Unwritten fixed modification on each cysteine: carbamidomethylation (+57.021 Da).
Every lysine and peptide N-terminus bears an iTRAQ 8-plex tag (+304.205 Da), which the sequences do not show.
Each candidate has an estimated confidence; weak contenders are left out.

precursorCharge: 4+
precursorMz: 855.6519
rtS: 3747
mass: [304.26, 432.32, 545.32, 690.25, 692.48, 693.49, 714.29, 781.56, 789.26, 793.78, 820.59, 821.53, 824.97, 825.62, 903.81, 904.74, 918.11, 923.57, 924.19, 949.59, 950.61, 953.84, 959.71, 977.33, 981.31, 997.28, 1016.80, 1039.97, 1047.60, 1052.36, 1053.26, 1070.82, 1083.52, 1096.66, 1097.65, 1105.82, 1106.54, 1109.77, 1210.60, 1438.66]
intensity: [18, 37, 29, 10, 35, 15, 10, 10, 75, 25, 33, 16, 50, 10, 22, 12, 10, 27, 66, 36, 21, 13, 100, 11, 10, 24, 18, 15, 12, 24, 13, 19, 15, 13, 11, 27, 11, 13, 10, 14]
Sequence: FTLDCTHP(ox)VEDGIM(ox)DAANFEQFLQER [tentative, 40%]; FTLDCTH(ox)PVEDGIM(ox)DAANFEQFLQER [doubtful, 30%]; something else [doubtful, 30%]
What each peak is, assuming the first: y2 at 304.26, y3 at 432.32, y4 at 545.32, y5 at 692.48, y6 at 820.59, y7 at 949.59, y8 at 1096.66, y9 at 1210.60, y20^3 at 793.78, b4 at 781.56, b13^2 at 903.81, b14^2 at 977.33, b17^2 at 1105.82, b5-H2O at 923.57, y5+i at 693.49, y6+i at 821.53, y8+i at 1097.65

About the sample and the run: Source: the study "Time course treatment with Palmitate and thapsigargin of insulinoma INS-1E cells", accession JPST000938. Sampled organism(s): Rattus rattus. Sample conditions: material: INS-1E insulinoma cells; strain: INS-1E. Cleavage enzyme: trypsin. The spectra come from LTQ Orbitrap Velos, and fragmentation was by CID. Fragment tolerance: 0.5 m/z.